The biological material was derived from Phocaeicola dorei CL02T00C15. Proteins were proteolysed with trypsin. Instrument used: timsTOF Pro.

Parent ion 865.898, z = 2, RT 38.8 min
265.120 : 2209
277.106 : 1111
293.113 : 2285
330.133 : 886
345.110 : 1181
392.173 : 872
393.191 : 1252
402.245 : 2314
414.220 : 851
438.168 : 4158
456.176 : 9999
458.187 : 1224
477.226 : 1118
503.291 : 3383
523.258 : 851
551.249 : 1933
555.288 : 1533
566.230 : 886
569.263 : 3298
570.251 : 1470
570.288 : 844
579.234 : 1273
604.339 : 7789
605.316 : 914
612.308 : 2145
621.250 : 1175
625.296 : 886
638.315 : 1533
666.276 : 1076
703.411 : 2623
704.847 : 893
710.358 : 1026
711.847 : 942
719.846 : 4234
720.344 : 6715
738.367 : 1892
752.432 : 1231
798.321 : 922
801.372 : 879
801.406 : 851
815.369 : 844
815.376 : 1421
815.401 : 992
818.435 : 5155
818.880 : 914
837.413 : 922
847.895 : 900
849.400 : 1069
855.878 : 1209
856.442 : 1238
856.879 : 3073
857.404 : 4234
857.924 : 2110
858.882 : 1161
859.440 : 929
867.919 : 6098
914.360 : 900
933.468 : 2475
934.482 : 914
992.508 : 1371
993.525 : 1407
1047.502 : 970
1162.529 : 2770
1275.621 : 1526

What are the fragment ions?
m/z 402.245: y3 +NIR
m/z 503.291: y4 +T
m/z 604.339: y5 +T
m/z 703.411: y6 +V
m/z 818.435: y7 +D
m/z 933.468: y8 +D
m/z 1047.502: y9 +N
m/z 1162.529: y10 +D
m/z 1275.621: y11 +L
m/z 638.315: y11++
m/z 719.846: y12++ +Y
m/z 801.372: y13++ +Y
m/z 293.113: b2 +EY
m/z 456.176: b3 +Y
m/z 569.263: b4 +L
m/z 798.321: b6 +DN
m/z 801.406: y7-NH3
m/z 438.168: b3-H2O
m/z 551.249: b4-H2O
m/z 666.276: b5-H2O
m/z 265.120: a2
m/z 856.879: precursor-H2O++
m/z 458.187: int LDND
m/z 720.344: y12++ 13C

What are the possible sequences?
EYYLDNDDVTTNIR, 99%

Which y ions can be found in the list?
y3, y4, y5, y6, y7, y8, y9, y10, y11, y12 and y13.

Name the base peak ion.
Identity of m/z 456.176: b3 - the first 3 residues (EYY), charge 1+.

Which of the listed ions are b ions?
b2, b3, b4 and b6.